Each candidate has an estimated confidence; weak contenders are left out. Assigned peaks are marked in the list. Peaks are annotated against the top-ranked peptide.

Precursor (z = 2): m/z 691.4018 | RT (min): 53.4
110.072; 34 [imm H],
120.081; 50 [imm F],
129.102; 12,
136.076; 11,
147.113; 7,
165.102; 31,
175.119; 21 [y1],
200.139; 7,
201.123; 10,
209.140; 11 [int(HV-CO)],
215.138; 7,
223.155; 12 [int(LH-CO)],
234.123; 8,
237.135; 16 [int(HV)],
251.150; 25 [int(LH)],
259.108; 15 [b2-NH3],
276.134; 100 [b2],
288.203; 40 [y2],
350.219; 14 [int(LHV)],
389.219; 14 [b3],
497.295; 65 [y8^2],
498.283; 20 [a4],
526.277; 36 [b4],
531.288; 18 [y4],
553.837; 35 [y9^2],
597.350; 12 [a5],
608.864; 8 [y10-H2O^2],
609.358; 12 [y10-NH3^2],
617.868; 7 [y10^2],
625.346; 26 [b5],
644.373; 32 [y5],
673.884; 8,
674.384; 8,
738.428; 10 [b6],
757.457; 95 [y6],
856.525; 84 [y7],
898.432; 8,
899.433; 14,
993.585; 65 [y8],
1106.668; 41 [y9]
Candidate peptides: {"FQLHVLLNELR": "99%"}
Mods: none
Formula: C64H104N18O16
Precursor mass error: +0.9 ppm
Matched intensity: 88%
Bonds covered: 9 of 10
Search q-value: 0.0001
From protein: AMP deaminase (PSYICH_LOCUS11992, A0A9P0D8Z4)
Residues: 260-270
Order not fixed by the main ion series: N8-E9

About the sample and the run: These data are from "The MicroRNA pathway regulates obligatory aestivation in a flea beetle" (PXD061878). Source species: Psylliodes chrysocephalus. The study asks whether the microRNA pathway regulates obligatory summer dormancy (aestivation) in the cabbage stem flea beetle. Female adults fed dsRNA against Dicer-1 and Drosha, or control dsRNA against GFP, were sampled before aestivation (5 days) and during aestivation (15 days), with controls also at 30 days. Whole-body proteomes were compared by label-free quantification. Whole bodies of four females pooled, urea/thiourea extraction, chloroform/methanol precipitation, trypsin digestion in RapiGest, C18 StageTip cleanup; nano-LC reversed phase on Q Exactive HF, data-dependent top-10 HCD, label-free quantification in MaxQuant. The sample: material: whole body, adult females (pool of 4). Digestion of the proteins employed trypsin. Fragmented using HCD.